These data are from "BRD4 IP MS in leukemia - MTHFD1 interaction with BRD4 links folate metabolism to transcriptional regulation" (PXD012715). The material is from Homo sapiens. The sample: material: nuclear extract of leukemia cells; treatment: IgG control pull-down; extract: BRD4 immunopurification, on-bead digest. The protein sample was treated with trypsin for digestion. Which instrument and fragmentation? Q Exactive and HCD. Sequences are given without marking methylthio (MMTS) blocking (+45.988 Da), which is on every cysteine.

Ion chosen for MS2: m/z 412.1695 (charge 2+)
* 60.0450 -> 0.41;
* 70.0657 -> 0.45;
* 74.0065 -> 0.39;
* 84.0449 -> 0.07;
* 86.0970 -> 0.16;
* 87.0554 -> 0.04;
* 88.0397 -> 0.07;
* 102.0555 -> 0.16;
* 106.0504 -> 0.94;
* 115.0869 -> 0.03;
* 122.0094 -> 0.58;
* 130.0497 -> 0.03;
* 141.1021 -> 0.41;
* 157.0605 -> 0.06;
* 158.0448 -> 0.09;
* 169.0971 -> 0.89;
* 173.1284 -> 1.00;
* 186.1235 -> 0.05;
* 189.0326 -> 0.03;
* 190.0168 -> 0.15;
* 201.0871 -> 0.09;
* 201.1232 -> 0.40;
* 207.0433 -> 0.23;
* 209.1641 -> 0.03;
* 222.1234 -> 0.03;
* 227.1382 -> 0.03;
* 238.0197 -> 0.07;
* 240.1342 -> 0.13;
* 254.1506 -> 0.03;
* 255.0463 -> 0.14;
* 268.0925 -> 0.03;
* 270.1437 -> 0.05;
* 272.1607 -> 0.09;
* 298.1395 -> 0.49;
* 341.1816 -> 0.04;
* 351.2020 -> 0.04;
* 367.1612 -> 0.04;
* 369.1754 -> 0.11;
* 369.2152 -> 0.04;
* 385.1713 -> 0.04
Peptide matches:
1. TVAPAECS	70%
Annotated peaks:
* 60.0450 = imm S
* 70.0657 = imm P
* 84.0449 = imm E-H2O
* 88.0397 = y1-H2O
* 102.0555 = imm E
* 106.0504 = y1
* 173.1284 = a2
* 201.1232 = b2
* 240.1342 = internal APA
* 254.1506 = b3-H2O
* 255.0463 = y2
* 272.1607 = b3
* 298.1395 = internal PAE
* 351.2020 = b4-H2O
* 369.1754 = internal APAE
* 369.2152 = b4